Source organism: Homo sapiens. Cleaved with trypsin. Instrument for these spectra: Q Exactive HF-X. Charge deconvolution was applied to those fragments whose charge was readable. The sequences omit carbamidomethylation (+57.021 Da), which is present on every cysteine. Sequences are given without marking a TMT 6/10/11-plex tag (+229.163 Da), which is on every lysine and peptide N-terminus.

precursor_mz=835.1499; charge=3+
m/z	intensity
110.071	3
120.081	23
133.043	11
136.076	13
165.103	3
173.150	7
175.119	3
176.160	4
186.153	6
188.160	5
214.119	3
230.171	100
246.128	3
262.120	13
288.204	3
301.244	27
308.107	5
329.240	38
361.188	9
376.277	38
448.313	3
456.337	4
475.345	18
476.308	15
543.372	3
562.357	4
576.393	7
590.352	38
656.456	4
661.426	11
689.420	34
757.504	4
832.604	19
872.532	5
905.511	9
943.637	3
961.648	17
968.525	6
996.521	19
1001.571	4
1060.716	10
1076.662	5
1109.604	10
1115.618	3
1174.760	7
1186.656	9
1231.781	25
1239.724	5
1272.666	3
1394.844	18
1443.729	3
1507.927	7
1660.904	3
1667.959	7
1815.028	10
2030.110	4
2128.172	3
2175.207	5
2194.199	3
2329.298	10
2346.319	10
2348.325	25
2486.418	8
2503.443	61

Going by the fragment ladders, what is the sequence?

With m/z 835.1499 and charge 3+, the precursor has a neutral mass of 2502.428 Da.

y-ion ladder, read starting at the C-terminus, from H2O plus a proton (19.018):
y1 376.277: +357.259 = K(+229.16)
y2 475.345: +99.068 = V
y3 832.604: +357.259 = K(+229.16)
y4 961.648: +129.044 = E
y5 1060.716: +99.068 = V
y6 1174.760: +114.044 = N
y7 1231.781: +57.021 = G
y8 1394.844: +163.063 = Y
y9 1507.927: +113.083 = L/I
y10 1667.959: +160.032 = C(+57.02)
y11 1815.028: +147.069 = F
y? 2175.207: +360.179 = a gap, left open
Beyond the last y ion, up to the whole peptide (MH+): 328.23 = V with the terminal +229.16

b ladder, starting at 1.007 for a proton, read from the N-terminus:
b1 329.240: +328.233 = V with the terminal +229.16
b2 476.308: +147.068 = F
b3 590.352: +114.044 = N
b4 689.420: +99.068 = V
b6 996.521: +307.101 = perhaps C(+57.02) + F (order unknown)
b7 1109.604: +113.083 = L/I
b8 1272.666: +163.062 = Y
b10 1443.729: +171.063 = perhaps G + N (order unknown)
b? 2128.172: +684.443 = a gap, left open
From the last b ion up to MH+ less water: 357.25 = K(+229.16)

VFNVFCLYGNVEKVK is the matched peptide, and its calculated mass is 2502.428 Da. The masses do not tell L from I, so that choice is not read from the ladders.

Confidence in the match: 0.99
Annotation: 120.08 immonium F; 133.04 immonium C(cam); 136.08 immonium Y; 214.12 internal-NV; 230.17 whole tag; 262.12 internal-FN; 301.24 a1; 308.11 internal-FC; 329.24 b1; 361.19 internal-FNV; 376.28 y1; 448.31 a2; 475.35 y2; 476.31 b2; 562.36 a3; 590.35 b3; 661.43 a4; 689.42 b4; 832.60 y3; 943.64 y4-H2O; 961.65 y4; 968.53 a6; 996.52 b6; 1060.72 y5; 1109.60 b7; 1174.76 y6; 1231.78 y7; 1272.67 b8; 1394.84 y8; 1443.73 b10; 1507.93 y9; 1667.96 y10; 1815.03 y11; 2128.17 b14; 2175.21 y14; 2503.44 precursor